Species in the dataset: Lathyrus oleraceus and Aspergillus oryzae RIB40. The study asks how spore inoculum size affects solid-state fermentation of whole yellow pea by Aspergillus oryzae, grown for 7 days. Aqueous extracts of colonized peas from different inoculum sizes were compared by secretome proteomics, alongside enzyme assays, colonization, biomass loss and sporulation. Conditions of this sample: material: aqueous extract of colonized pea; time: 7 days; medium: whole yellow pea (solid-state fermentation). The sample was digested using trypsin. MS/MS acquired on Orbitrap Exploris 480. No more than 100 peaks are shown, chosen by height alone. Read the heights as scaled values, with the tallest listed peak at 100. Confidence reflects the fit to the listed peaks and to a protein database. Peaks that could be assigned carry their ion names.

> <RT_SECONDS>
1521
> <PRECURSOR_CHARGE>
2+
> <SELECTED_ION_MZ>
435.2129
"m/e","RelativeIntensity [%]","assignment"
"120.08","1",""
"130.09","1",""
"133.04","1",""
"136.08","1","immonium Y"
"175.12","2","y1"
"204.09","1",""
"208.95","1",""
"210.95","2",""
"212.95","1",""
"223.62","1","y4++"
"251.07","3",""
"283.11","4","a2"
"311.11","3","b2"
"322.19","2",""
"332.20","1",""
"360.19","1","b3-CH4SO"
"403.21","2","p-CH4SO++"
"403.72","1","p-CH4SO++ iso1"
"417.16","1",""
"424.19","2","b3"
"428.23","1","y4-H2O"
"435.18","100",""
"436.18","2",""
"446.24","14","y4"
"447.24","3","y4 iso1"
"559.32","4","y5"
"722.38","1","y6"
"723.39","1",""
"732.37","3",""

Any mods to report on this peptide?
Yes, the peptide has oxidation on M1.

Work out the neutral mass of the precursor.
868.411 Da, the result of (m/z minus 1.00728) times 2.

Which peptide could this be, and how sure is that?
  M(+15.99)YIPSSR	98%

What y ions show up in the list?
y1, y4, y5 and y6.

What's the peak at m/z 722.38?
m/z 722.38 is due to y6, that is, the last 6 residues (YIPSSR), charge 1+.